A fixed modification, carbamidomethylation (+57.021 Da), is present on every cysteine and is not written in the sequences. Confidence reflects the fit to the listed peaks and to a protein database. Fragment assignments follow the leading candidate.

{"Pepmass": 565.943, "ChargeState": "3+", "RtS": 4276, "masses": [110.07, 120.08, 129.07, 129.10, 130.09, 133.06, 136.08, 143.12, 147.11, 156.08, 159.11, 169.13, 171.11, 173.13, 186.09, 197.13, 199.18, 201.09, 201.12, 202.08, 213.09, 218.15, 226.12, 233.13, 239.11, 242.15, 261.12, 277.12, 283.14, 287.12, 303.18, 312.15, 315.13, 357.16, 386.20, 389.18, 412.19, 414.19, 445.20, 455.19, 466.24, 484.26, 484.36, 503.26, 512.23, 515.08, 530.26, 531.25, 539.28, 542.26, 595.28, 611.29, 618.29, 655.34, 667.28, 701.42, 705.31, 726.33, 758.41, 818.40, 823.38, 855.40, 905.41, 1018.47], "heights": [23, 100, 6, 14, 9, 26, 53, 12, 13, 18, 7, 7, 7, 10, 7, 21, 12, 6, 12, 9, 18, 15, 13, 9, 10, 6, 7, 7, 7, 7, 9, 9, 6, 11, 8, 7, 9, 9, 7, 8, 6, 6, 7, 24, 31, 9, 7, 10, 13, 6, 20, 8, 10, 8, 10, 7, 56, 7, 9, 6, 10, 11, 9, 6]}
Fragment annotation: 110.07: immonium H; 120.08: immonium F; 156.08: y1; 186.09: b3; 287.12: y2; 312.15: int PDV; 315.13: b4; 412.19: y7(2+); 512.23: y4; 542.26: b6; 611.29: y5; 655.34: b7; 726.33: y6; 823.38: y7
ID: GGAEVQIFAPDVPQMH
Conf.: 0.99
Also possible: n/a
Mods: none | Explained intensity: 29% | Bond coverage: 10 of 15 | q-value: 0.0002 | Neutral mass: 1694.807 Da

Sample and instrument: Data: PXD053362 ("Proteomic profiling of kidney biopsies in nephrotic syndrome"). The biological material was derived from Homo sapiens. Sample details: material: laser-microdissected kidney biopsy tissue (FFPE); clinical group: idiopathic nephrotic syndrome. Digestion enzyme: trypsin. Setup: Orbitrap Exploris 480, HCD.